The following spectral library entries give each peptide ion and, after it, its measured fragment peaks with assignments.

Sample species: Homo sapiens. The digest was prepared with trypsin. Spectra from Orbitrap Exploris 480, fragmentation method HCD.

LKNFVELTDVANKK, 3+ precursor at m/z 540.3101
[120.081,20] = imm(F)
[129.102,100] = y1-H2O
[130.086,5] = y1-NH3
[136.076,10]
[147.113,9] = y1
[175.119,5]
[226.118,9]
[234.123,17] = internal NF-CO
[242.186,6] = b2
[262.118,16] = internal NF
[275.208,8] = y2
[287.689,9]
[316.150,3] = internal TDV
[356.230,4] = b3
[361.187,10] = internal NFV
[372.225,3] = y3-NH3
[388.218,6] = y7(2+)
[389.250,9] = y3
[418.209,3]
[425.260,3]
[460.287,20] = y4
[490.230,6] = internal NFVE
[503.297,3] = b4
[526.309,5]
[559.357,18] = y5
[602.365,4] = b5
[618.327,4]
[655.352,9]
[674.383,25] = y6
[689.872,4]
[731.408,15] = b6
[733.436,4]
[768.438,5]
[775.430,28] = y7
[844.490,3] = b7
[888.514,11] = y8
[996.550,4]
[999.545,4] = y9-H2O
[1017.556,12] = y9
[1116.622,7] = y10
Assignment confidence: 0.99